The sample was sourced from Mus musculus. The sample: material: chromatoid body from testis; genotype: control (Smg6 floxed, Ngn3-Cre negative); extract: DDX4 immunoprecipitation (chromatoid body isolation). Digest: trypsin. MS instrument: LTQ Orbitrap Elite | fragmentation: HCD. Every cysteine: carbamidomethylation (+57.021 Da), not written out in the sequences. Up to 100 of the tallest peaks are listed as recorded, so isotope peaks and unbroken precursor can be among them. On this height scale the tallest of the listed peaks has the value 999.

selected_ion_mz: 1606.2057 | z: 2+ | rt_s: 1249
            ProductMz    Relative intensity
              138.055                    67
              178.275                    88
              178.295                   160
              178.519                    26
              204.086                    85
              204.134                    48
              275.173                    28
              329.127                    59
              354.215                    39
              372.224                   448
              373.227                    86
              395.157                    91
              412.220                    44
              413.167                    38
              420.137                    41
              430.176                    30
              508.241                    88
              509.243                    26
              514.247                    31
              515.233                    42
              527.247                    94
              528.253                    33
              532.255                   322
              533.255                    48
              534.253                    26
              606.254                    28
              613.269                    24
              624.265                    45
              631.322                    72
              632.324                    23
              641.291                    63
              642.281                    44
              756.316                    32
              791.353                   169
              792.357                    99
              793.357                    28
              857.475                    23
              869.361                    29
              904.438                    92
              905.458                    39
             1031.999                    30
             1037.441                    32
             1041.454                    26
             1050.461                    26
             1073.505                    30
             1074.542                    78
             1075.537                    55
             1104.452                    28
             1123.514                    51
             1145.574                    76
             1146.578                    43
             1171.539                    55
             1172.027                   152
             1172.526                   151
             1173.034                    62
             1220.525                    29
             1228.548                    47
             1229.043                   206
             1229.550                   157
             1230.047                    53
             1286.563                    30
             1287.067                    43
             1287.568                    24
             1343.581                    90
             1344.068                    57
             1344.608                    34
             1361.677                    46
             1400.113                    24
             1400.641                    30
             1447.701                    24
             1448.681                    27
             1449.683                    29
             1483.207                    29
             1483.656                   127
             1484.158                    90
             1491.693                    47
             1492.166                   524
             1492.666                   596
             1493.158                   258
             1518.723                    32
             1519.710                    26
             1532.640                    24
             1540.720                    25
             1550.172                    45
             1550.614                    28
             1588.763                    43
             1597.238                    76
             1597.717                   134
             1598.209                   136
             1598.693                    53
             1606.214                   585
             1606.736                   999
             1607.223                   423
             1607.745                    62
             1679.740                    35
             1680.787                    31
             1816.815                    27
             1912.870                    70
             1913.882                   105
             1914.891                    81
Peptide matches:
- (+43.01)-ADPSLNDNPTACPHCASSQAGLLCVCPAGK (prob. 0.85)
PTMs: carbamylation on the N-terminus
Monoisotopic mass: 3210.3951 Da
Matched intensity: 34%
Protein match: Serine/threonine-protein kinase 33 (Stk33, Q924X7)
Position in protein: 2-31
Taxon: Mus musculus
Neutral mass: 3210.397 Da
Order taken from the database: A1-L5, P9-C12, P13-A16, S17-Q19, G21-L22, G29-K30
Peak annotations:
  204.134 y2 +GK
  275.173 y3 +A
  372.224 y4 +P
  532.255 y5 +C
  631.322 y6 +V
  791.353 y7 +C
  904.438 y8 +L
  1074.542 y10 +GL
  1145.574 y11 +A
  1447.701 y14 +SSQ
  1912.870 y18
  1171.539 y22^2
  1228.548 y23^2 +N
  527.247 b5
  641.291 b6 +N
  756.316 b7 +D
  354.215 y4-18
  515.233 y5-17
  624.265 b6-17
  1606.214 p^2
  329.127 ACP internal
  412.220 PSLN internal
  420.137 CVC internal
  430.176 PTAC internal
  373.227 y4 iso1
  528.253 b5 iso1
  533.255 y5 iso1
  534.253 y5 iso2
  632.324 y6 iso1
  792.357 y7 iso1
  793.357 y7 iso2
  1075.537 y10 iso1
  1146.578 y11 iso1
  1913.882 y18 iso1
  1914.891 y18 iso2